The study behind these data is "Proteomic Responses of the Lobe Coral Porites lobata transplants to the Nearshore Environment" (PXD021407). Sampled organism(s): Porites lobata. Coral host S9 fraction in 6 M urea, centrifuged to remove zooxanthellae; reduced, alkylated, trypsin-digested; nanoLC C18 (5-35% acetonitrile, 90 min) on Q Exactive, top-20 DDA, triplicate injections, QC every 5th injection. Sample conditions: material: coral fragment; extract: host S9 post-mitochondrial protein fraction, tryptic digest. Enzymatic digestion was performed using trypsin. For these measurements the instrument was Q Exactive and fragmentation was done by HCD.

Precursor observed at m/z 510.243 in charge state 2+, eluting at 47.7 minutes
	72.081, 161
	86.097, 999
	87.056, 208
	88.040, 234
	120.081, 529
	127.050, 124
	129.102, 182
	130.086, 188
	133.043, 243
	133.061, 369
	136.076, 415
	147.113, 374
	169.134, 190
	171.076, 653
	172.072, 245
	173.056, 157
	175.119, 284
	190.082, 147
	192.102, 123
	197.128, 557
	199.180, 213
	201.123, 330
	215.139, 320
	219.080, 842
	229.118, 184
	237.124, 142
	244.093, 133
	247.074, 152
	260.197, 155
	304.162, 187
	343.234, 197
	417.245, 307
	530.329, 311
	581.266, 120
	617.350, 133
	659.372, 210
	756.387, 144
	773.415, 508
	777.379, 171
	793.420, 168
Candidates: {"DMNELIER": "fairly confident, 90%"}
Mods: none; Calculated mass: 1018.4753 Da; Explained intensity: 39%; Bond coverage: 6 of 7; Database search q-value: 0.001; Protein: Aldehyde dehydrogenase domain-containing protein (PLOB_00021531, A0ABN8NKE3); Location: 442-449; Order taken from the database: D1-M2
Identified fragments: 86.097 Imm-L/I, 87.056 Imm-N, 88.040 a_1, 175.119 y_1, 219.080 a_2, 247.074 b_2, 304.162 y_2, 417.245 y_3, 530.329 y_4, 659.372 y_5, 756.387 y_6-NH3, 773.415 y_6